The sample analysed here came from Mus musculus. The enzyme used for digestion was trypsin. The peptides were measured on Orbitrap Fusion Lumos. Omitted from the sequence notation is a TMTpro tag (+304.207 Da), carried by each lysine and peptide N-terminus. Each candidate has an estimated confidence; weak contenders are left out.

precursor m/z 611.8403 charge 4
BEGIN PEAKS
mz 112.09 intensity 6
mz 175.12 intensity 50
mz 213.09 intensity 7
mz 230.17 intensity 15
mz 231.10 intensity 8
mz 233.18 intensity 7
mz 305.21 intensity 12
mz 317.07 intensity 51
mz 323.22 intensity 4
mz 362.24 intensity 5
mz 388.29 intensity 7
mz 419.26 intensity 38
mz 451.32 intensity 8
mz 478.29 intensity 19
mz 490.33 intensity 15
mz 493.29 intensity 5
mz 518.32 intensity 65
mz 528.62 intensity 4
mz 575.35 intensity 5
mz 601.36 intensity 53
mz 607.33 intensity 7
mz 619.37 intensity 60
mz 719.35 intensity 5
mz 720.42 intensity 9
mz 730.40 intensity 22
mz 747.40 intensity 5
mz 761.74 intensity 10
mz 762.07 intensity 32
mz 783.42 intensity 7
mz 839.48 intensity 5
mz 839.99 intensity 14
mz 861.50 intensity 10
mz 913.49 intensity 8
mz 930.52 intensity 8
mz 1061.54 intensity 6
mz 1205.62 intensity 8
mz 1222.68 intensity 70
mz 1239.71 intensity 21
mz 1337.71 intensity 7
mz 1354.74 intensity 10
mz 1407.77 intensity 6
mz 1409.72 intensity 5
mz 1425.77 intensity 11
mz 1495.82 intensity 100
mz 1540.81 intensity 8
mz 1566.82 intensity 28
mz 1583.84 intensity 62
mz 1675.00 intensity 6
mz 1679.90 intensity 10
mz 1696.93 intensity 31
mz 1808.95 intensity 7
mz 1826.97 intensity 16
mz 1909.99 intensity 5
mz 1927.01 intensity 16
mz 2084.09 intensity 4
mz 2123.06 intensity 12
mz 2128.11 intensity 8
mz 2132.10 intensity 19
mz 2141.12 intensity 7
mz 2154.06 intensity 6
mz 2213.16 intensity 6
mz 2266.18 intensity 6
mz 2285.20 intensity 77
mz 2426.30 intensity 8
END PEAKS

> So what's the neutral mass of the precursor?
Taking the proton mass 1.00728 off the m/z and then multiplying by 4 gives 2443.332 Da.

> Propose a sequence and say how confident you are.
GGVTEISAADKAEEFRR - 99%

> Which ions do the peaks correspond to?
mz,ion
175.12,y1
478.29,y3
607.33,y4
1239.71,y7
1354.74,y8
1425.77,y9
1583.84,y11
528.62,y11^3
1696.93,y12
913.49,y13^2
1927.01,y14
362.24,b1
419.26,b2
518.32,b3
619.37,b4
861.50,b6
1205.62,b10
719.35,y5-17
1222.68,y7-17
1337.71,y8-17
1407.77,y9-18
1566.82,y11-17
783.42,y11-18^2
1679.90,y12-17
1808.95,y13-17
1909.99,y14-17
601.36,b4-18
730.40,b5-18
930.52,b7-18
490.33,a3
213.09,internal TE-18
231.10,internal TE
112.09,Imm-R-17
305.21,tag ion